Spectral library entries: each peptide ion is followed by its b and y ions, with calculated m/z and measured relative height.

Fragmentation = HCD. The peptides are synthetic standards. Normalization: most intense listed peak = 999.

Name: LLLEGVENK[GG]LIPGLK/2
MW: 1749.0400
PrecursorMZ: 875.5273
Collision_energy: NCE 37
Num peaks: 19
147.11 80 y1
227.18 430 b2
260.20 60 y2
317.22 100 y3
340.26 50 b3
414.27 999 y4
469.30 80 b4
527.36 120 y5
625.39 10 b6
640.44 40 y6
868.48 70 b8
882.58 20 y7
996.62 40 y8
1110.62 30 b9
1125.66 60 y9
1223.70 10 b10
1224.73 20 y10
1281.75 60 y11
1410.80 20 y12

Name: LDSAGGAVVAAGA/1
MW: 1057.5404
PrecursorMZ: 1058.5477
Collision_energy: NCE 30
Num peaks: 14
147.08 30 y2
218.11 60 y3
289.15 60 y4
316.15 40 b3
387.19 60 b4
388.22 50 y5
444.21 50 b5
487.29 40 y6
501.23 210 b6
572.27 999 b7
671.34 899 b8
770.40 320 b9
841.44 180 b10
912.48 80 b11

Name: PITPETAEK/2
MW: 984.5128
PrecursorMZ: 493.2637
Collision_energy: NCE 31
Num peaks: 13
147.11 100 y1
211.14 450 b2
276.16 50 y2
312.19 230 b3
337.67 70 y6++
347.19 60 y3
388.20 30 y7++
448.24 160 y4
577.28 60 y5
674.34 659 y6
775.38 999 y7
839.41 10 b8
888.47 230 y8